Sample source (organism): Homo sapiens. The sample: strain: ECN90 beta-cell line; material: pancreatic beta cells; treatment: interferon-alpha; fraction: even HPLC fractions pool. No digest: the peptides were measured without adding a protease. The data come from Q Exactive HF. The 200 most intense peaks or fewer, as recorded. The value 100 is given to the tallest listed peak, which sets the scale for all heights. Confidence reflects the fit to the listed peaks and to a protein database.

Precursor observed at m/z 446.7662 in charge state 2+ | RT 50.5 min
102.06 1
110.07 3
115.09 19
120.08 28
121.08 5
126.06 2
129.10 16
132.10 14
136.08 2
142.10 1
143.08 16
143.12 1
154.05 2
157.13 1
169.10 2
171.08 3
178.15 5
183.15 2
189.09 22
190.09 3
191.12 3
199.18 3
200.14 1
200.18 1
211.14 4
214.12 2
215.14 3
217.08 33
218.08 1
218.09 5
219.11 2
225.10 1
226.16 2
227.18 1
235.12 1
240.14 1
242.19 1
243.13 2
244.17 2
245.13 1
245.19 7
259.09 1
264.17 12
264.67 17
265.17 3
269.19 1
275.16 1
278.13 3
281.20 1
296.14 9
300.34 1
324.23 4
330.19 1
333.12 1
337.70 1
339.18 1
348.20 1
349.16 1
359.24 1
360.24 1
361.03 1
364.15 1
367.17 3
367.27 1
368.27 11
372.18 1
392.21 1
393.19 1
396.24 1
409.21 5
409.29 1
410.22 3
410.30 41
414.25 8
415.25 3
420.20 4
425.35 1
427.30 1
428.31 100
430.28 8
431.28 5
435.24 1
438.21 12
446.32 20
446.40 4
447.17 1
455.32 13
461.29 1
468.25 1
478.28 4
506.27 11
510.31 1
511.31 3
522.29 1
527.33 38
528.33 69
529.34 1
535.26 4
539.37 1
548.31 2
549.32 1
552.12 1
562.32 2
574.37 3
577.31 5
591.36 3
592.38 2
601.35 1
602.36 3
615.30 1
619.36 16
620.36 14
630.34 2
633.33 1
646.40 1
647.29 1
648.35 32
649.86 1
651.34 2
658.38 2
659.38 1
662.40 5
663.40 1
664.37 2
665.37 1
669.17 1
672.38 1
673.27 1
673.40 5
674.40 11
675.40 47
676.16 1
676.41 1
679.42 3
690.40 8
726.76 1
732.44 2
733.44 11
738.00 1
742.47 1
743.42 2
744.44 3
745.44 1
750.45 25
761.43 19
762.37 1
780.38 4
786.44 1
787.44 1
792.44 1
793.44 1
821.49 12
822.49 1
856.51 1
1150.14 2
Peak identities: [(110.07, "immonium H"), (115.09, "a2"), (132.10, "y1"), (143.08, "b2"), (214.12, "b3"), (227.18, "y2-H2O"), (245.19, "y2"), (278.13, "internal ASH-H2O"), (296.14, "internal ASH"), (324.23, "internal PLL"), (348.20, "internal HPL"), (367.17, "internal AASH"), (393.19, "internal ASHP"), (410.22, "a5"), (420.20, "b5-H2O"), (435.24, "internal SHPL"), (438.21, "b5"), (455.32, "y4"), (461.29, "internal HPLL"), (535.26, "b6"), (592.38, "y5"), (620.36, "a7"), (630.34, "b7-H2O"), (648.35, "b7"), (679.42, "y6"), (732.44, "y7-H2O"), (733.44, "a8"), (743.42, "b8-H2O"), (750.45, "y7"), (761.43, "b8"), (821.49, "y8"), (822.49, "y8 iso1")]
Interpretation: AAASHPLLL
Posterior probability: 0.99
Modified residues: none
Calculated mass: 891.5178 Da
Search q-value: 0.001
Protein: Interferon-induced GTP-binding protein Mx1 (MX1, P20591)
Position in protein: 14-22
Protein's organism: Homo sapiens
Measured neutral mass: 891.518 Da
Residues the ladder does not order: none